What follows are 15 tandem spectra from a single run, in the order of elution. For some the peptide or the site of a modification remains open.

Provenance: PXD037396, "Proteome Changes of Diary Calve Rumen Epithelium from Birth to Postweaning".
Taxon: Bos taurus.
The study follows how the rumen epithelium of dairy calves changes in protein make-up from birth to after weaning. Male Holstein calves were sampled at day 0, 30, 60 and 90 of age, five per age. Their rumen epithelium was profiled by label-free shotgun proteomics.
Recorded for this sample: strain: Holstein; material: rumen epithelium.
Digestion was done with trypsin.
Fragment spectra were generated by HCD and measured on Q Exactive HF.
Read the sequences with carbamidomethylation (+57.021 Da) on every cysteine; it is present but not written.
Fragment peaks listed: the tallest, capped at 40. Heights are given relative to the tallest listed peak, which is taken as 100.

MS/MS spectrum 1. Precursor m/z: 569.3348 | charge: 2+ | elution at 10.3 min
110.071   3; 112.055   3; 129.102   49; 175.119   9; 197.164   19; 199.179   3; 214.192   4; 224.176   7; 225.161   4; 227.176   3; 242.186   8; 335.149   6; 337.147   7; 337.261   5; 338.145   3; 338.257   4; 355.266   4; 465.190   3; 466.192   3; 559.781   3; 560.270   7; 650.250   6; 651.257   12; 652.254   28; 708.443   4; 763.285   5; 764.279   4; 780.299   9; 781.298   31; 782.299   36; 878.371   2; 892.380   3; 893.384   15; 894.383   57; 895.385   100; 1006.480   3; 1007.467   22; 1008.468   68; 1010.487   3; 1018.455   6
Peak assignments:
ion	m/z
y6+	708.443
y1-H2O+	129.102
imm H	110.071
Assignment: KATEPHLLTK, low

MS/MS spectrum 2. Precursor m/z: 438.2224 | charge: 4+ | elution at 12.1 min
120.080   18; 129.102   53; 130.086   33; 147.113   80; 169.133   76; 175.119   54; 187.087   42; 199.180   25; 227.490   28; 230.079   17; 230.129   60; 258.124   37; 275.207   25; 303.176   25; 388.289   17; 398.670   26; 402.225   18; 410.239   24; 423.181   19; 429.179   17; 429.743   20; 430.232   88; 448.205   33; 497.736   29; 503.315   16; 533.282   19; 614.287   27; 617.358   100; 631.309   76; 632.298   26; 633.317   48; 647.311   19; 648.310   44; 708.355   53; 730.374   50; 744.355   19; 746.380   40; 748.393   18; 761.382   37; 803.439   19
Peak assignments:
ion	m/z
y1+ +R	175.119
y2+ +Q	303.176
b7++	398.670
b8++ +V	448.205
b9++ +V	497.736
b12++ +PVA	631.309
Assignment: DRDGQSHVVPVAADQR, fairly high
PTMs: none | Formula: C71H116N26O26
Probably mixed in: AWNDIKK (2+), giving y1+ 147.113, b2+ 258.124, y2+ 275.207, y3+ 388.289, y4+ 503.315, y5+ 617.358, y6+ 803.439

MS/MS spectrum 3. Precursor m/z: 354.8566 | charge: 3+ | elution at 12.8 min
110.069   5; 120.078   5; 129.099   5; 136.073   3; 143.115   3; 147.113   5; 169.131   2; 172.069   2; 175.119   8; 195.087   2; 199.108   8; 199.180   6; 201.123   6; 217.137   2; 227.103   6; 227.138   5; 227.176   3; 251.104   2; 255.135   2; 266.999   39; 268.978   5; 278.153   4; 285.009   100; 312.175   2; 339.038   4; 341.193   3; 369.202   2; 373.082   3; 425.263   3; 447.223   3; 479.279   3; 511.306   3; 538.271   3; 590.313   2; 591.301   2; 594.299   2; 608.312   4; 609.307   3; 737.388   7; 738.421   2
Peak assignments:
ion	m/z
y1+ +K	147.113
y3+ +GH	341.193
y5+ +GL	511.306
y7+ +PE	737.388
y7++	369.202
a2+	169.131
imm H	110.069
Assignment: VPEPEGLGHK, fairly high
PTMs: none | Formula: C47H75N13O15

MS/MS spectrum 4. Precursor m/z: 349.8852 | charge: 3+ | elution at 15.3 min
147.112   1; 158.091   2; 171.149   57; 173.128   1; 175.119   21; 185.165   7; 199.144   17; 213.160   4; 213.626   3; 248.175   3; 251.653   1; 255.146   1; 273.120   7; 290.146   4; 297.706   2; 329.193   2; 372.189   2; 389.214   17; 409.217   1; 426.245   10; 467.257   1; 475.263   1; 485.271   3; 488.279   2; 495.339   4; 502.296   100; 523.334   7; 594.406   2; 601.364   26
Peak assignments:
ion	m/z
y1+ +R	175.119
y3+ +GP	329.193
y4+ +P	426.245
y4++	213.626
b5+	523.334
y1-NH3+	158.091
y2-NH3+	255.146
y4-NH3+	409.217
a5+	495.339
Assignment: LGRPVVPGPR, fairly high
PTMs: none | Formula: C47H82N16O11

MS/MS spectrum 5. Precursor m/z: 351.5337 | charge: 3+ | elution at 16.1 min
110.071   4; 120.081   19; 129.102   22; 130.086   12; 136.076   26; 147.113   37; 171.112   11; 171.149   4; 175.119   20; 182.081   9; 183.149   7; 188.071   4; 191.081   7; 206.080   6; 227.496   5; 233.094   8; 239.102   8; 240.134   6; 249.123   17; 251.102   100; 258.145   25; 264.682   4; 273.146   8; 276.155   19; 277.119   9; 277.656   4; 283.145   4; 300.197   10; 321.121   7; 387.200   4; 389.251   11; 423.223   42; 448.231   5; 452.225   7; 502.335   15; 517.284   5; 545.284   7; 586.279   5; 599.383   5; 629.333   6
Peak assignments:
ion	m/z
y1+ +R	175.119
y3+ +NY	452.225
y4++ +V	276.155
imm Y	136.076
Assignment: LKPYVNYR, low

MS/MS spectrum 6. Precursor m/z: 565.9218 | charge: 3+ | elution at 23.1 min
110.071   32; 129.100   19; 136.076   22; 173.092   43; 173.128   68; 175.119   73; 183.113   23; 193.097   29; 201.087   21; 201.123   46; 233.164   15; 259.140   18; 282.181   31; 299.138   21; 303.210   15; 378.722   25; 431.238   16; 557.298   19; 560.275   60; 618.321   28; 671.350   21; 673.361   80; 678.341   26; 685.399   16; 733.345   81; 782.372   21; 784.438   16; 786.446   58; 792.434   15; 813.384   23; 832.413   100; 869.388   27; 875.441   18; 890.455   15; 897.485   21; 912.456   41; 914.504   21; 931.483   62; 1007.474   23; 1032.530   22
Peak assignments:
ion	m/z
y1+ +R	175.119
y6+	813.384
y8+ +GH	1007.474
b2+ +AE	201.087
a2+	173.092
imm H	110.071
imm Y	136.076
Assignment: AECSLQGHTTYWSR, fairly high
PTMs: only the fixed ones | Formula: C72H106N22O24S
Probably mixed in: VTVVDINESR (2+), giving b2+ 201.123, y5+ 618.321, y6+ 733.345, y7+ 832.413, y8+ 931.483, y9+ 1032.530

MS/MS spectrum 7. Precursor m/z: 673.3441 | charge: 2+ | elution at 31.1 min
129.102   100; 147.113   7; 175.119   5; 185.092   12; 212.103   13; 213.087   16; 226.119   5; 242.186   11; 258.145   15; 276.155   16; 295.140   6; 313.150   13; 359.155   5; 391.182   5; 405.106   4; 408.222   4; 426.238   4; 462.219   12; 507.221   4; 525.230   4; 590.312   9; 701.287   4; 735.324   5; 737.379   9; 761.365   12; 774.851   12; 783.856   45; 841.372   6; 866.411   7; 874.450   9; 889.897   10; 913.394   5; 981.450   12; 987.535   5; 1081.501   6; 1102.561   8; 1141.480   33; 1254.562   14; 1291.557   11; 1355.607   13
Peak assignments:
ion	m/z
y1+ +R	175.119
y6+	761.365
y7+ +I	874.450
y8+ +L	987.535
y9+ +D	1102.561
b3+ +DKD	359.155
b2-H2O+	226.119
Assignment: DKDLINTANWR, fairly high
PTMs: none | Formula: C58H92N18O19

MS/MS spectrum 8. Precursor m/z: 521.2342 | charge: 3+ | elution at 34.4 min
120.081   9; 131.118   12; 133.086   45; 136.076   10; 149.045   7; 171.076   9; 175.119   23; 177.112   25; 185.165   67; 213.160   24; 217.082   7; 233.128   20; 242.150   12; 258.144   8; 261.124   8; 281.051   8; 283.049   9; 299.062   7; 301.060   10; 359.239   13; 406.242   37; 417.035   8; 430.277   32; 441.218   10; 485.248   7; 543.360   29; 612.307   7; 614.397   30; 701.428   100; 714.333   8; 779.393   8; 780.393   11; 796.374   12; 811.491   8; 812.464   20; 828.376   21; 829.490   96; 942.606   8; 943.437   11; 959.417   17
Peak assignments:
ion	m/z
y1+ +R	175.119
y3+ +HE	441.218
y5+ +CL	714.333
y6+ +N	828.376
y7+ +M	959.417
Assignment: LCTDLMNCLHER, fairly high
PTMs: only the fixed ones | Formula: C62H104N20O21S3
Probably mixed in: VLQSALAAIR (2+), giving b2+ 213.160, y3+ 359.239, y4+ 430.277, y5+ 543.360, y6+ 614.397, y7+ 701.428, y8+ 829.490

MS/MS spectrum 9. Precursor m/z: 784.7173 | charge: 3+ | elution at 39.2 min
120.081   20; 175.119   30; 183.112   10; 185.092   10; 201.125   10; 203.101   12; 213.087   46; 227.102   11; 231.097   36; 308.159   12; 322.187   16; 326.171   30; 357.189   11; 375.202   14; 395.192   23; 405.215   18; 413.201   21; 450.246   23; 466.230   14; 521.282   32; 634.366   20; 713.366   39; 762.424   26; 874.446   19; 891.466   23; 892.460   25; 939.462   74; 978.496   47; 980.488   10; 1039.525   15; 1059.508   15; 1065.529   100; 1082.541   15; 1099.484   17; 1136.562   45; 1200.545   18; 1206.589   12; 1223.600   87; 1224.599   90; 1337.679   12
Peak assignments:
ion	m/z
y1+ +R	175.119
y6+	713.366
y6++	357.189
y8+ +PE	939.462
y9+ +C	1099.484
y10+ +T	1200.545
b9+	892.460
b10+ +F	1039.525
y7-NH3++	413.201
b9-H2O+	874.446
imm F	120.081
Assignment: GHPLGETVTFLTCPEPQQGQR, fairly high
PTMs: only the fixed ones | Formula: C101H158N30O33S
Probably mixed in: ETISASSEQLAQFR (2+), giving b2+ 231.097, y2+ 322.187, y3+ 450.246, y4+ 521.282, y5+ 634.366, y6+ 762.424, y7+ 891.466, y8+ 978.496, y9+ 1065.529, y10+ 1136.562, y11+ 1223.600

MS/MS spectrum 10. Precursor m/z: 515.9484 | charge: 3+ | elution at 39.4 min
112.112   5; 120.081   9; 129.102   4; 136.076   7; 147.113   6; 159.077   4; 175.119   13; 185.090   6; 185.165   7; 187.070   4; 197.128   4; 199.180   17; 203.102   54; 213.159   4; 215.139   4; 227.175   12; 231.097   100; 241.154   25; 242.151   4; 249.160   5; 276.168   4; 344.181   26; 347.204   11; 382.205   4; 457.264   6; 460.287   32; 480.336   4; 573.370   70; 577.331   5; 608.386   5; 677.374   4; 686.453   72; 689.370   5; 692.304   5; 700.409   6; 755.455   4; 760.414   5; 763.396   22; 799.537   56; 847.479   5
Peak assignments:
ion	m/z
y1+ +K	147.113
y6+	692.304
b4+	480.336
b5+ +Q	608.386
b6+ +F	755.455
y1-H2O+	129.102
b3-H2O++	175.119
imm F	120.081
Assignment: RPIIQFVESVDDK, medium / SYISAPGEPALLTAR, very low
Probably mixed in: TEIIILATR (2+), giving b2+ 231.097, y2+ 276.168, b3+ 344.181, y3+ 347.204, b4+ 457.264, y4+ 460.287, y5+ 573.370, y6+ 686.453, y7+ 799.537

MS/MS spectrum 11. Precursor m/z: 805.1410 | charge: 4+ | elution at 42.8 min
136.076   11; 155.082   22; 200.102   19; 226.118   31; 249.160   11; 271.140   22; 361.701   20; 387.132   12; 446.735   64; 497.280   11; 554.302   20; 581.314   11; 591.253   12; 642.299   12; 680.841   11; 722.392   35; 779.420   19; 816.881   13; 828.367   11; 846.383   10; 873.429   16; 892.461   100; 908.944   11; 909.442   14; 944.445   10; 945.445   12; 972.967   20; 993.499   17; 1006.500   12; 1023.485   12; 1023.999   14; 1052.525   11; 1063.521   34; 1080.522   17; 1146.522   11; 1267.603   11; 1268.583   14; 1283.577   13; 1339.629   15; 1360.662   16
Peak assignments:
ion	m/z
y11+	1146.522
y12+ +H	1283.577
y12++	642.299
y15++ +SYV	816.881
y16++ +L	873.429
y17++ +A	908.944
y18++ +A	944.445
y19++ +G	972.967
y20++ +T	1023.485
y21++ +N	1080.522
b8+	846.383
b9+ +V	945.445
b3-NH3+	387.132
b8-H2O+	828.367
b21-NH3++	1063.521
imm Y	136.076
y17++ 13C	909.442
Assignment: QM[+15.9949]QLQGGSVLNTGAALSYVHANHFTEAGGSR, fairly high
PTMs: oxidation on M2 | Formula: C136H213N43O46S
Probably mixed in: AGAAASESLFISNHAY (2+), giving b3+ 200.102, b4+ 271.140, y5+ 591.253, y11+ 1267.603

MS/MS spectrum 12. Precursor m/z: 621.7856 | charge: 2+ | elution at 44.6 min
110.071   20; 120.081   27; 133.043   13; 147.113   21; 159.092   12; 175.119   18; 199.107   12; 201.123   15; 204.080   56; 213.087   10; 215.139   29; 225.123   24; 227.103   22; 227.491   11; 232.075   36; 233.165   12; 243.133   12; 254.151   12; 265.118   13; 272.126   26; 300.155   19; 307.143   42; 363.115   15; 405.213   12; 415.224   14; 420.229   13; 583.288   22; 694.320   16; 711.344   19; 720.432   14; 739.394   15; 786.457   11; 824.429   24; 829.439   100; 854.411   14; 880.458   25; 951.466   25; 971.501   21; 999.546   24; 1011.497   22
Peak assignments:
ion	m/z
y1+ +K	147.113
y6+	720.432
y7+ +C	880.458
y8+ +M	1011.497
b2+ +CA	232.075
b3+ +M	363.115
a1+	133.043
a2+	204.080
imm F	120.081
Assignment: CAMCAELFLK, fairly high
PTMs: only the fixed ones | Formula: C53H87N13O15S3
Probably mixed in: GDVFIQYICK (2+), giving b3+ 272.126, y2+ 307.143, y3+ 420.229, y4+ 583.288, y5+ 711.344, y6+ 824.429, y7+ 971.501

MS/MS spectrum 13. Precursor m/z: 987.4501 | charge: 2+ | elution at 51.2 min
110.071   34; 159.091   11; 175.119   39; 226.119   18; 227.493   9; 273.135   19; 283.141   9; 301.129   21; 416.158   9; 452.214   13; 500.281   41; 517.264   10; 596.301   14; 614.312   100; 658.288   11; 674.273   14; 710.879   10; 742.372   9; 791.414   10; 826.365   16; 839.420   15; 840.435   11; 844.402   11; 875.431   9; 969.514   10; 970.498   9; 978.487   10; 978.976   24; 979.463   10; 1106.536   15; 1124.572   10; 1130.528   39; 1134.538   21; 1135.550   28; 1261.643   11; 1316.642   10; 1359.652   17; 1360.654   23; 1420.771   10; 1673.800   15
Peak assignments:
ion	m/z
y1+ +R	175.119
y4+ +PID	500.281
y9+	1130.528
y11+ +SV	1316.642
y14+ +DLE	1673.800
b2+ +HY	301.129
b3+ +D	416.158
b5+ +LE	658.288
b7-H2O+	826.365
a2+	273.135
imm H	110.071
imm W	159.091
Assignment: HYDLESVPMTWDPIDR, fairly high
PTMs: none | Formula: C88H128N22O28S

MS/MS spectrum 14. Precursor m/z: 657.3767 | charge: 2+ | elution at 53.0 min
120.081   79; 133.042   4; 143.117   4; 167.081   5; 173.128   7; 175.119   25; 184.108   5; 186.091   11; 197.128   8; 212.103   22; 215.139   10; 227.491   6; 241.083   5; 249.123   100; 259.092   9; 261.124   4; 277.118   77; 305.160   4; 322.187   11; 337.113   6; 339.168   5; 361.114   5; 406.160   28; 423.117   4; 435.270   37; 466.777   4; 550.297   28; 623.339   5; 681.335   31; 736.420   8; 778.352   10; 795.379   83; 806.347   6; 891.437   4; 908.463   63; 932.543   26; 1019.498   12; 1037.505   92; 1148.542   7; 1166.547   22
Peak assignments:
ion	m/z
y5+	623.339
y6+ +L	736.420
y8+ +PV	932.543
y8++	466.777
a2+	143.117
Assignment: GLPNPVLYLAEK, fairly high
PTMs: none | Formula: C62H100N14O17
Probably mixed in: FEELNMDLFR (2+), giving y1+ 175.119, b2+ 277.118, y2+ 322.187, b3+ 406.160, y3+ 435.270, y4+ 550.297, y5+ 681.335, y6+ 795.379, y7+ 908.463, y8+ 1037.505, y9+ 1166.547

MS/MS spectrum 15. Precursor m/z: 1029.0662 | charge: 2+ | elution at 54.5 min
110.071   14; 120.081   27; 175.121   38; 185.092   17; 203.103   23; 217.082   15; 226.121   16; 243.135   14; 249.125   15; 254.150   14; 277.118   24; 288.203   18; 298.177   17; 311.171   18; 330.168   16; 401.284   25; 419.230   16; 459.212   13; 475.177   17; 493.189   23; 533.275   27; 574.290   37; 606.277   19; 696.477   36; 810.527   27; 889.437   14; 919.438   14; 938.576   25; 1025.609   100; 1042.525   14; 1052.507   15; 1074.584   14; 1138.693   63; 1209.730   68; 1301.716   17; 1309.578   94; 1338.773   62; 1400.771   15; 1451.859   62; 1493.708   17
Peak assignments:
ion	m/z
y1+ +R	175.121
y2+ +I	288.203
y3+ +I	401.284
y6+ +PVV	696.477
y7+ +N	810.527
y8+ +Q	938.576
y9+ +S	1025.609
y10+ +I	1138.693
y11+ +A	1209.730
y12+ +E	1338.773
y13+ +L	1451.859
b2+ +FE	277.118
b4+ +SE	493.189
b5+ +I	606.277
b8+ +LEA	919.438
b4-H2O+	475.177
a2+	249.125
int. ES	217.082
int. EI	243.135
int. NPV	311.171
int. SEI	330.168
int. ESEI	459.212
imm F	120.081
Assignment: FESEILEAISQNPVVIIR, high
PTMs: none | Formula: C93H153N23O29